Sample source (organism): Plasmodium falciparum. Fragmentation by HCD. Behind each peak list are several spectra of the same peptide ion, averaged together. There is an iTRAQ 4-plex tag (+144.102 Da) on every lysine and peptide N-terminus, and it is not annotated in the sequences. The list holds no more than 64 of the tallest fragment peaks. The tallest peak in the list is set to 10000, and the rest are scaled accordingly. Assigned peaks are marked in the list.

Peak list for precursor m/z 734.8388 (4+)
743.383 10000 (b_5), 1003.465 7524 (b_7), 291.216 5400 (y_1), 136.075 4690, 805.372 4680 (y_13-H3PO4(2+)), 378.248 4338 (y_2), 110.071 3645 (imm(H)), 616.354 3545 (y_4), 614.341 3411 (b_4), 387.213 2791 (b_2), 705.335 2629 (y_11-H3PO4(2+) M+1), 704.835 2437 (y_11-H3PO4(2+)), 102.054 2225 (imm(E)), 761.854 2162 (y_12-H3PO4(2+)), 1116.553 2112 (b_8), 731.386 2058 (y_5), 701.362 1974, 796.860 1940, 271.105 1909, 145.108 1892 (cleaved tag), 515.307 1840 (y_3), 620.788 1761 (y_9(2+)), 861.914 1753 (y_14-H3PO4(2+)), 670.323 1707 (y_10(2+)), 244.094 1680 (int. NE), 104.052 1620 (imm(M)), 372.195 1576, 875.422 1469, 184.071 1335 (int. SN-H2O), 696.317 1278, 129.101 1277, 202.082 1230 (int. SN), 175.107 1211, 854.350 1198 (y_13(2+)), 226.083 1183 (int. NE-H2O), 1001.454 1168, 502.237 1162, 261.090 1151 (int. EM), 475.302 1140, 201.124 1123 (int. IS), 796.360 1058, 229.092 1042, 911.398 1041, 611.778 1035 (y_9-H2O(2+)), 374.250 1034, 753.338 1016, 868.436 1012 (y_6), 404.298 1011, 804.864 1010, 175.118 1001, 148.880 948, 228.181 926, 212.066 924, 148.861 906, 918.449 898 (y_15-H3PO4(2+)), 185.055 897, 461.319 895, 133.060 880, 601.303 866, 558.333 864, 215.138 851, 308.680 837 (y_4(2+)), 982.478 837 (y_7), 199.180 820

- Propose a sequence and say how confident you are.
  NQINEMEIISNS[Phospho]VEENHDTHSK - 95% / NQINEMEIIS[Phospho]NSVEENHDTHSK - 5%

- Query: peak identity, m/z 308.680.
  For m/z 308.680, the assignment is y_4(2+): the last 4 residues (THSK), charge 2+.

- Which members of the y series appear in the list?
  y1, y2, y3, y4, y5, y6, y7, y9, y10 and y13.

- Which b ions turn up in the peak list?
  b2, b4, b5, b7 and b8.